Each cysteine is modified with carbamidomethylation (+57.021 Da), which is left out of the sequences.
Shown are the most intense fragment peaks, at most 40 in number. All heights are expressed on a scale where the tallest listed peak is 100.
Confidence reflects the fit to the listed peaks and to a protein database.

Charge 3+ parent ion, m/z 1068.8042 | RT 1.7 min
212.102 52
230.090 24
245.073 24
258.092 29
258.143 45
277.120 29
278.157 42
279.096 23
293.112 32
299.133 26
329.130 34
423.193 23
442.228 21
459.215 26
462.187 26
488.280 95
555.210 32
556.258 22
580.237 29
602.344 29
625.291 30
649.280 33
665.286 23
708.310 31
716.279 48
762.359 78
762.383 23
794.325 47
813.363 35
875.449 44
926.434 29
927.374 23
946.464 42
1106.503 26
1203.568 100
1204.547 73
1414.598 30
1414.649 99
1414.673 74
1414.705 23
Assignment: SAVYDEFISAYEEGQTPNPCALCNPLMK (confidence 0.90)
Modifications: only the fixed ones | Chemical formula: C139H210N34O47S3 | Monoisotopic mass: 3203.4250 Da | Precursor error: -10.7 ppm | Matched intensity: 36% | Backbone bonds with an ion: 9 of 27 | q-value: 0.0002 | Protein: tRNA-specific 2-thiouridylase MnmA (mnmA, A0AAD1G3J5) | Order not shown by the fragments: S1-V3, Y4-E6, F7-T16, P17-N18, C20-A21, N24-L26, M27-K28
Explained peaks:
278.157: y2
602.344: y5
762.359: y6
875.449: y7
1106.503: y9
1203.568: y10
1414.673: y12
258.143: b3
665.286: b6
794.325: b7-H2O
329.130: PCA internal
555.210: YDEF internal

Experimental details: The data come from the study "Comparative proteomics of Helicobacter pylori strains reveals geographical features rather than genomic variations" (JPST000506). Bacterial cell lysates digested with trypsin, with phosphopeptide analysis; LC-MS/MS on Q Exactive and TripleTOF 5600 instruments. For digestion, trypsin was used.